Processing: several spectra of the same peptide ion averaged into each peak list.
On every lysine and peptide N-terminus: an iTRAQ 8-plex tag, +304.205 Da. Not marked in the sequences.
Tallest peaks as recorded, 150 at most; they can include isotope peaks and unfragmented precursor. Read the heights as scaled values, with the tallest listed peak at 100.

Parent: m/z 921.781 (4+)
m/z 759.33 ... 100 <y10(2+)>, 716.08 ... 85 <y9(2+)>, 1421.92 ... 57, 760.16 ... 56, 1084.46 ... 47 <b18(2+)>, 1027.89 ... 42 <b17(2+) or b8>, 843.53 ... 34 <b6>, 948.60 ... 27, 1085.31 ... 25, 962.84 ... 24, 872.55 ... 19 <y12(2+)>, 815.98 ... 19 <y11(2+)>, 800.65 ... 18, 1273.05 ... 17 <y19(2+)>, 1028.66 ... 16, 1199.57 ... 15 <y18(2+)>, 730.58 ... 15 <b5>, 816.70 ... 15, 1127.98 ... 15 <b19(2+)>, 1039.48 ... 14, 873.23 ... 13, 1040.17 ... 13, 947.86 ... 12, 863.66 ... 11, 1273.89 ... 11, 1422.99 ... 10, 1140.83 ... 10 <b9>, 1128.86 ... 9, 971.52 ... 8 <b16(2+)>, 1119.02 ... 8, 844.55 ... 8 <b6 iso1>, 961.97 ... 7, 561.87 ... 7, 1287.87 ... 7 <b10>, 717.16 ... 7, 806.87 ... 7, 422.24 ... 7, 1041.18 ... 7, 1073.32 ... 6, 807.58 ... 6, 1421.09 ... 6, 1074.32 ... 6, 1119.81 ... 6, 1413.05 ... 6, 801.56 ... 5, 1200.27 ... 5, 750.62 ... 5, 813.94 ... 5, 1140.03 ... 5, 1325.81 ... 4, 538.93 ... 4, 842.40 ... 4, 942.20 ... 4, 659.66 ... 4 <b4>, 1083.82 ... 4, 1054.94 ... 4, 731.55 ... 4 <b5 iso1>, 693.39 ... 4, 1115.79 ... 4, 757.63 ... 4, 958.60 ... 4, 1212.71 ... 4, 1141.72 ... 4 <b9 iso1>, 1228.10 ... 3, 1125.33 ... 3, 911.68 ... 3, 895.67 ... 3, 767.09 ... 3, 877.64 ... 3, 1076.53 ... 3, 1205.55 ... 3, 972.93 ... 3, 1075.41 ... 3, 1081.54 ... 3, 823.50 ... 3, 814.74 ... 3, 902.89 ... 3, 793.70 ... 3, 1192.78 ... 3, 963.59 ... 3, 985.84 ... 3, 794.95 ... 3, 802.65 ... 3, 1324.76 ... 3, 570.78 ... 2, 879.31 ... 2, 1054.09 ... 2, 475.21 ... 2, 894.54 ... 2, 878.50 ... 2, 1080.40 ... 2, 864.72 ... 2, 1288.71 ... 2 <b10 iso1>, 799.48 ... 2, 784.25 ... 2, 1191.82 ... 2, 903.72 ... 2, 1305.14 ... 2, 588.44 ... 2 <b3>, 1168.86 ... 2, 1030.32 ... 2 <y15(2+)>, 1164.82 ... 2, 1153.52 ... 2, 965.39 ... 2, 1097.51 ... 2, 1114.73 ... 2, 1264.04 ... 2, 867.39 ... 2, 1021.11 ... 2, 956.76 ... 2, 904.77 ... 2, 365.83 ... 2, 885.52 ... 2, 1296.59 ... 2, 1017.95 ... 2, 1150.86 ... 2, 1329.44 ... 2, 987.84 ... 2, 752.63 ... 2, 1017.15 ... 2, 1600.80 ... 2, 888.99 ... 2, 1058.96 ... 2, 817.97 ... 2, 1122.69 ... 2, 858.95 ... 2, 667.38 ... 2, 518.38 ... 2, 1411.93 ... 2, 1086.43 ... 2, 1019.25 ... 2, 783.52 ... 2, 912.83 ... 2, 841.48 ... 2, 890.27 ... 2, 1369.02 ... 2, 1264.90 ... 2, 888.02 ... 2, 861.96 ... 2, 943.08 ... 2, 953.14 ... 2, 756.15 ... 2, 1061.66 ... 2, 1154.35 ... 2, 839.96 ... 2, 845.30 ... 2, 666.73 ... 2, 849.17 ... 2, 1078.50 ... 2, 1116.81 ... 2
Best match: AVLAALPSIFPQIESVLLSPQEPFPHFK (very strong)
Formula: C162[13C]14H275N39[15N]2O44
Bonds covered: 11 of 27
Residues the ladder does not order: A1-L3, P7-I9, P11-I13, E14-V16, P20-K28

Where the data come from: The sample was sourced from Arabidopsis thaliana. Fragmentation by CID. Low-resolution MS/MS; allow 0.5 m/z on fragment masses.